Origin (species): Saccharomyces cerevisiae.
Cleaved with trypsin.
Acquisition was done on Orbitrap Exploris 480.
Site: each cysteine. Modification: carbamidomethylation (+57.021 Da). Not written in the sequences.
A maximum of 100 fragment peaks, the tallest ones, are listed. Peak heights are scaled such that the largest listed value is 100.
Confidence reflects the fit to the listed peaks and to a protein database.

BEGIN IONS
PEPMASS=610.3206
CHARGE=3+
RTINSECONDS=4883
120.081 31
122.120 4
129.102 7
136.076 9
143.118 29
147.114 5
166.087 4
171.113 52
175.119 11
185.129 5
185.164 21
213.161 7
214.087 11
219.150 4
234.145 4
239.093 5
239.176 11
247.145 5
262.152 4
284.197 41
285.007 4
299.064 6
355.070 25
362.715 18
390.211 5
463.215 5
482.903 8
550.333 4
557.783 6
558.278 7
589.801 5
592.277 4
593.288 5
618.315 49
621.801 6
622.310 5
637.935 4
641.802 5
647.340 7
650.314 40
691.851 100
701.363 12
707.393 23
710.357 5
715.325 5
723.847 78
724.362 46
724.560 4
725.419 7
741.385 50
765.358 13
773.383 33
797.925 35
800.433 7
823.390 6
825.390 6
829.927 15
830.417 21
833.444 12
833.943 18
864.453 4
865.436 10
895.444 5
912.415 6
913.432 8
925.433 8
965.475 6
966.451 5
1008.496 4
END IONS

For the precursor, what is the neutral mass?
From (m/z − 1.00728) × 3 we get 1827.940 Da.

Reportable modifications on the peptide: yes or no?
Yes. Reportable: oxidation on M8.

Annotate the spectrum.
120.081 -> imm(F); 143.118 -> a2; 171.113 -> b2; 175.119 -> y1; 284.197 -> b3; 362.715 -> y7++; 589.801 -> y11-CH4SO++; 618.315 -> y12-CH4SO++; 621.801 -> y11++; 641.802 -> y12-NH3++; 650.314 -> y12++; 691.851 -> y13-CH4SO++; 707.393 -> y7-NH3; 723.847 -> y13++; 741.385 -> y14-CH4SO++; 773.383 -> y14++; 797.925 -> y15-CH4SO++; 829.927 -> y15++; 833.444 -> y16-CH4SO++; 833.943 -> y16-CH4SO++ isotope; 865.436 -> y16++

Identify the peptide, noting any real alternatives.
VALVFGQM(ox)NEPPGARAR
Probability correct: 0.99
Next best: none